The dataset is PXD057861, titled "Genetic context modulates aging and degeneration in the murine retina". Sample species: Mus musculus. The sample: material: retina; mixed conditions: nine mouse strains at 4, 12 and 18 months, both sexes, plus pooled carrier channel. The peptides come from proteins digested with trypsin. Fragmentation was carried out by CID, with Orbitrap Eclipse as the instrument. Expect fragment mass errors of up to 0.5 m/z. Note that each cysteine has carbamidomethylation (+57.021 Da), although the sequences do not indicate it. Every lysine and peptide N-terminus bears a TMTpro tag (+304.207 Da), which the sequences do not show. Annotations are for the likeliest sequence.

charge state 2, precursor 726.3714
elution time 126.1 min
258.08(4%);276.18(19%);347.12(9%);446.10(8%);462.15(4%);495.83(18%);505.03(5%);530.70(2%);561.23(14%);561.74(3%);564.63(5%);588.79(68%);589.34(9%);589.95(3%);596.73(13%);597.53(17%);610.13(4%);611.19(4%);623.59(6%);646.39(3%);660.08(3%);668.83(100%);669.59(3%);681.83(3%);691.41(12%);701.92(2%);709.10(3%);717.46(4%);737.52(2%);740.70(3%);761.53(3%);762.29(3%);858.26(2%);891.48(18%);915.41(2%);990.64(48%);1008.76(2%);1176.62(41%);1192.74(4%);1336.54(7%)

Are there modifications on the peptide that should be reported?
None.

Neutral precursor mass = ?
Subtract 1.00728 from the m/z and multiply the result by 2: 1450.728 Da.

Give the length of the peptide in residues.
The peptide has 9 residues.

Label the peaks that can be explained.
276.18 y2, 462.15 y3, 561.23 y4, 691.41 b3, 762.29 b4, 891.48 b5, 990.64 b6, 1176.62 b7, 1336.54 b8, 258.08 y2-H2O, 717.46 precursor-H2O++

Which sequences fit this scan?
CLIAEVWCP (confident)

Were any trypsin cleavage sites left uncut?
Zero.

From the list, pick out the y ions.
y2, y3 and y4.